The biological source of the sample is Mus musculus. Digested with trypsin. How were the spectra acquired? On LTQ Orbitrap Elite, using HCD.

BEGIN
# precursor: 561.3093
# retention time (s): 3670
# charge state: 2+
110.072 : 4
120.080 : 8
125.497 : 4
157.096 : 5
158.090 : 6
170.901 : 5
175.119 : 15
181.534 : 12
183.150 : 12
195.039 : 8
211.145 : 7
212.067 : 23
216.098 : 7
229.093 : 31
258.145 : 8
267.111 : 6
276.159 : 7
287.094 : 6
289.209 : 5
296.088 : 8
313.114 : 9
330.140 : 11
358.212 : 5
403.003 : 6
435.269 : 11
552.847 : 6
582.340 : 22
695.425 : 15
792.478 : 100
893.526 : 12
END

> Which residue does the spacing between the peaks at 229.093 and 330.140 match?
Taking the difference yields 101.047, in agreement with threonine (T), residue mass 101.048.

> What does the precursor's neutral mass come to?
1120.604 Da. Working: subtract the proton mass 1.00728 from the m/z, then multiply by 2.

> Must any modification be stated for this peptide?
No, none.

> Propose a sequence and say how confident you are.
  NNTPIFFIR, probability 99%

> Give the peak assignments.
y6 at 792.48; b2 at 229.09; b2-NH3 at 212.07; y4 at 582.34; y1 at 175.12; y5 at 695.43; y7 at 893.53; int. PI-CO at 183.15; y3 at 435.27; b3 at 330.14; b3-NH3 at 313.11; immonium F at 120.08; int. PI at 211.15; int. NT at 216.10; y1-NH3 at 158.09; int. PIF at 358.21